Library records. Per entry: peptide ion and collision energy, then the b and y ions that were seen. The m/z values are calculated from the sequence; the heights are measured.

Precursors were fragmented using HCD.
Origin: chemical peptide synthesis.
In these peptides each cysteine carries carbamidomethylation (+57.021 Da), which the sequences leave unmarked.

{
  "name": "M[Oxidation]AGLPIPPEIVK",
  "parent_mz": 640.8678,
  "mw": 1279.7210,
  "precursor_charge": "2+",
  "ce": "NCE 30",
  "peakList": [[147.113, 6, "y1"], [219.080, 62, "b2"], [246.181, 1, "y2"], [276.101, 59, "b3"], [341.710, 1, "y6++"], [389.185, 21, "b4"], [446.779, 3, "y8++"], [486.238, 3, "b5"], [585.361, 4, "y5"], [599.322, 5, "b6"], [682.413, 88, "y6"], [795.497, 3, "y7"], [892.550, 100, "y8"], [922.470, 1, "b9"], [1005.634, 5, "y9"], [1062.656, 8, "y10"], [1133.693, 1, "y11"]]
}

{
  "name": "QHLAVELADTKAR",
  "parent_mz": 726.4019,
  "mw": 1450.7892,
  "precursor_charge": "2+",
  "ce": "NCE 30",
  "peakList": [[175.119, 16, "y1"], [246.156, 2, "y2"], [266.125, 37, "b2"], [379.209, 27, "b3"], [450.246, 12, "b4"], [475.299, 29, "y4"], [549.314, 7, "b5"], [590.326, 11, "y5"], [593.843, 7, "y11++"], [661.363, 29, "y6"], [662.373, 23, "y12++"], [678.357, 2, "b6"], [774.447, 36, "y7"], [903.489, 76, "y8"], [1002.558, 61, "y9"], [1073.595, 100, "y10"], [1186.679, 70, "y11"]]
}

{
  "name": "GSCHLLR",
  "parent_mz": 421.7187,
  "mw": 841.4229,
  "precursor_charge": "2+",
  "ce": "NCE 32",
  "peakList": [[145.061, 12, "b2"], [175.119, 80, "y1"], [269.677, 57, "y4++"], [288.203, 57, "y2"], [349.692, 51, "y5++"], [393.208, 31, "y6++"], [401.287, 88, "y3"], [538.346, 100, "y4"], [698.377, 35, "y5"]]
}

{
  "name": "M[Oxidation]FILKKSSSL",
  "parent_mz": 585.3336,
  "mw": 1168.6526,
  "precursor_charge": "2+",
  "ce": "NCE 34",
  "peakList": [[132.102, 11, "y1"], [219.134, 25, "y2"], [295.111, 58, "b2"], [306.166, 3, "y3"], [381.740, 3, "y7++"], [393.198, 2, "y4"], [408.195, 79, "b3"], [432.754, 2, "b7++"], [438.282, 17, "y8++"], [476.270, 3, "b8++"], [511.816, 17, "y9++"], [519.786, 4, "b9++"], [521.293, 54, "y5"], [649.388, 69, "y6"], [762.472, 100, "y7"], [777.469, 4, "b6"], [864.501, 4, "b7"], [875.556, 57, "y8"], [951.533, 3, "b8"], [1022.624, 11, "y9"]]
}

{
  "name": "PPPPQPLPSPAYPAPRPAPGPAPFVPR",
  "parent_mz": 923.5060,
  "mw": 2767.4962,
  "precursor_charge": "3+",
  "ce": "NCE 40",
  "peakList": [[175.119, 100, "y1"], [186.124, 9, "y3++"], [195.113, 68, "b2"], [272.172, 39, "y2"], [392.229, 12, "y7++"], [517.277, 14, "b5"], [615.361, 15, "y5"], [679.888, 12, "y13++"], [763.933, 14, "y15++"], [929.510, 28, "y18++"], [937.525, 15, "y9"], [1021.552, 62, "y20++"], [1105.615, 30, "y11"], [1126.621, 37, "y22++"], [1239.176, 17, "y24++"], [1287.703, 15, "y25++"]]
}

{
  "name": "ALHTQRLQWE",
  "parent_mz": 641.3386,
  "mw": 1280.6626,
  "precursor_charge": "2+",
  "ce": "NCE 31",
  "peakList": [[148.060, 6, "y1"], [185.128, 4, "b2"], [322.187, 36, "b3"], [334.140, 21, "y2"], [354.201, 4, "b6++"], [410.743, 3, "b7++"], [423.235, 6, "b4"], [462.198, 2, "y3"], [474.772, 33, "b8++"], [549.278, 100, "y8++"], [551.294, 2, "b5"], [567.812, 15, "b9++"], [575.282, 4, "y4"], [605.820, 7, "y9++"], [707.395, 6, "b6"], [731.383, 9, "y5"], [820.479, 7, "b7"], [859.442, 25, "y6"], [948.537, 28, "b8"], [960.490, 74, "y7"], [1097.549, 20, "y8"], [1134.617, 1, "b9"]]
}